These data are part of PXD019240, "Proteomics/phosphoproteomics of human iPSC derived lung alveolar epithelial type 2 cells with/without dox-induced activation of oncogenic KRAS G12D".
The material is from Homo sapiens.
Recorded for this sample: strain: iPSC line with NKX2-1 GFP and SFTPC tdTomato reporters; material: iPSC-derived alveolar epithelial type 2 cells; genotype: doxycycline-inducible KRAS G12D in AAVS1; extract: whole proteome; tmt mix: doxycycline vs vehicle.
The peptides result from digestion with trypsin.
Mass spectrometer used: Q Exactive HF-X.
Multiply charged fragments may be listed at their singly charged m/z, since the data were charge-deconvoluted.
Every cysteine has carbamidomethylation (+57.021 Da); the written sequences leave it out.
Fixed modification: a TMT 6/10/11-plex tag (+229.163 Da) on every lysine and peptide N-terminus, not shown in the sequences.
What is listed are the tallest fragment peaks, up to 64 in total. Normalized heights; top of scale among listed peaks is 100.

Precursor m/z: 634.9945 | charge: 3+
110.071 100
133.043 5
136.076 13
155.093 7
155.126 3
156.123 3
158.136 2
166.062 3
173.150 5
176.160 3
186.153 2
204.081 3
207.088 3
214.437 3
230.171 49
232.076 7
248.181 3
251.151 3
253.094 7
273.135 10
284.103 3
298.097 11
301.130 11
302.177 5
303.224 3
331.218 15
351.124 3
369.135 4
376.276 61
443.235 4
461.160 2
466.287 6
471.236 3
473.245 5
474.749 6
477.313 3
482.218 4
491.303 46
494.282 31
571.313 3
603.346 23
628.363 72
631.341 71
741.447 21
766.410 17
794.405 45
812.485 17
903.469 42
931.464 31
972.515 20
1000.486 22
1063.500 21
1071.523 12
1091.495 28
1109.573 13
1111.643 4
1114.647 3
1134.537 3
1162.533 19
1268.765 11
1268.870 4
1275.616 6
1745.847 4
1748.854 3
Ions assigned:
  110.071 Imm-H
  133.043 Imm-C(cam)
  136.076 Imm-Y
  204.081 int CA-CO
  230.171 cleaved tag
  232.076 int CA
  251.151 int LH
  253.094 int HD
  273.135 int YH-CO
  298.097 int HC
  301.130 int YH
  303.224 a(1)
  331.218 b(1)
  369.135 int HCA
  376.276 y(1)
  461.160 int YHC
  466.287 a(2)
  482.218 int HCAL
  491.303 y(2)
  494.282 b(2)
  603.346 a(3)
  628.363 y(3)
  631.341 b(3)
  741.447 y(4)
  766.410 a(4)
  794.405 b(4)
  812.485 y(5)
  903.469 a(5)
  931.464 b(5)
  972.515 y(6)
  1063.500 a(6)
  1091.495 b(6)
  1109.573 y(7)
  1134.537 a(7)
  1162.533 b(7)
  1275.616 b(8)
Likeliest peptide: TYHYHCALHDK
Confidence: 0.99
Competing matches: none found
Modified residues: only the fixed ones; Error: +0.2 ppm; Matched intensity: 86%; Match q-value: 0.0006; Source protein: PHD finger protein 6 (PHF6, Q8IWS0); Location: 102-112; Species: Homo sapiens; Precursor neutral mass: 1901.962 Da; Stretches of unproven order: none